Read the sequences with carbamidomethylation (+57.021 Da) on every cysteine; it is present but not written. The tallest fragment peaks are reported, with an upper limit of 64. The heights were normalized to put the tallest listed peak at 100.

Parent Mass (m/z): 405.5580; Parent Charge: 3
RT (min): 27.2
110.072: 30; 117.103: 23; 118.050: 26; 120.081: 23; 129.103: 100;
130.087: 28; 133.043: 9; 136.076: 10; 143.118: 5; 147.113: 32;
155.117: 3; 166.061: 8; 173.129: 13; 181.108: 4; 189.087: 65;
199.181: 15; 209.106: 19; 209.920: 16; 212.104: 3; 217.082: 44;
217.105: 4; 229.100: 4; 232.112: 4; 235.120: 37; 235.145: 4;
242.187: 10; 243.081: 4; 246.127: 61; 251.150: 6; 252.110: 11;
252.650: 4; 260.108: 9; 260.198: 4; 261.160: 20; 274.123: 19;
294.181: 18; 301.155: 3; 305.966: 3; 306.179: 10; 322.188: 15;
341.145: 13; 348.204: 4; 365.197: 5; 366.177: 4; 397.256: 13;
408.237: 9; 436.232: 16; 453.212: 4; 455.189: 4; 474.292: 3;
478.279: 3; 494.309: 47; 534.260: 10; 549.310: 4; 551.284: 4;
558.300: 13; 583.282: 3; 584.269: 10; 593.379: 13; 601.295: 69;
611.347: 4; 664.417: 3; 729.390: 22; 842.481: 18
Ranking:
1. VCILKPNENK [99%]
Chemical formula: C52H91N15O16S
Calculated mass: 1213.6489 Da
Mass error: +2.7 ppm
Intensity explained: 36%
Backbone bonds with an ion: 7 of 9
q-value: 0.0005
Protein's organism: Clostridioides difficile
Neutral mass: 1213.652 Da
Matched peaks: {"129.103": "y(1)-H2O", "601.295": "y(5)", "147.113": "y(1)", "130.087": "y(1)-NH3", "729.390": "y(6)", "261.160": "y(2)", "842.481": "y(7)", "341.145": "internal-PNE", "558.300": "y(9)++", "584.269": "y(5)-NH3", "133.043": "imm(C(cam))", "260.108": "b(2)", "365.197": "y(6)++", "232.112": "a(2)", "455.189": "internal-PNEN", "301.155": "y(5)++", "478.279": "y(8)++", "583.282": "y(5)-H2O"}

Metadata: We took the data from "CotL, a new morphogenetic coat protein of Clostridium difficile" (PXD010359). The specimen is from Clostridioides difficile 630. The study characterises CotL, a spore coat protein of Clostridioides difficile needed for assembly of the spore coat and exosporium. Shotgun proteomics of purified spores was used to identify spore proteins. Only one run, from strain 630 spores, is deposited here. Spore protein pellets in 8 M urea/100 mM NH4HCO3, sonicated, reduced (TCEP), alkylated (iodoacetamide), digested with Lys-C then trypsin, C18 desalted; nLC-1000 coupled to Q Exactive HF, DDA. Sample details: strain: 630; material: spores; extract: total spore proteins, urea 8 M. Proteins were subjected to digestion with trypsin. Precursors were fragmented using HCD; instrument: Q Exactive HF.